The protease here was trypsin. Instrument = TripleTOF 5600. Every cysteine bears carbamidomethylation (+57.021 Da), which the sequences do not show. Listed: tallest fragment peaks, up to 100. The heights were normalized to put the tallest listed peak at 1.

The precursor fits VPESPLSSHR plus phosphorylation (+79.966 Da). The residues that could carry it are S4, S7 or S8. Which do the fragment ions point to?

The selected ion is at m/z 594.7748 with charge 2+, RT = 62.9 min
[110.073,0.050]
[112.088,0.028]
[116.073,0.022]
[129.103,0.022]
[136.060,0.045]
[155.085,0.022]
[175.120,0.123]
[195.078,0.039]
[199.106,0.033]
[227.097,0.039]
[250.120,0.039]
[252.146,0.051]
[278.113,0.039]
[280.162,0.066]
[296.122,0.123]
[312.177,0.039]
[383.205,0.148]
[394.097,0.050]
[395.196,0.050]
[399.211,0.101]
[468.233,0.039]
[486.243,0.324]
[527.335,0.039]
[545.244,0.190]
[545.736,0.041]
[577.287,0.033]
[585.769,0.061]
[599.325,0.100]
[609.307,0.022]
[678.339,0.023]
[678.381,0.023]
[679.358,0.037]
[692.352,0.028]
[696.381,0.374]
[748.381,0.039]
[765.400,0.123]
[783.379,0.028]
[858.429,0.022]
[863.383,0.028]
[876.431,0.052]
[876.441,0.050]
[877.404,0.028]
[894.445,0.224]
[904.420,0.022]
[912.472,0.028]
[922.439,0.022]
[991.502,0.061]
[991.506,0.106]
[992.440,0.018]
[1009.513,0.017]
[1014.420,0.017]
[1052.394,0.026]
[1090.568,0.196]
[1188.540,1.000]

The modification sits at S4, so the peptide is VPES[+79.9663]PLSSHR. For y4 at 486.243, y5 at 599.325 and y6 at 696.381, S4 gives a match and placement on S7 gives none. When tested against y3 at 399.211, y4 at 486.243 and y6 at 696.381, the placement at S4 holds and the placement at S8 does not.

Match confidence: 0.99
Marked peaks: 110.073 is imm. H; 112.088 is imm. R-NH3; 175.120 is y1; 312.177 is y2; 383.205 is y7-H3PO4++; 395.196 is b4-H3PO4; 399.211 is y3; 468.233 is y4-H2O; 486.243 is y4; 545.244 is y9++; 585.769 is parent-H2O++; 599.325 is y5; 678.381 is y6-H2O; 679.358 is y6-NH3; 692.352 is b7-H3PO4; 696.381 is y6; 765.400 is y7-H3PO4; 863.383 is y7; 894.445 is y8-H3PO4; 991.502 is y9-H3PO4; 1014.420 is b9; 1188.540 is parent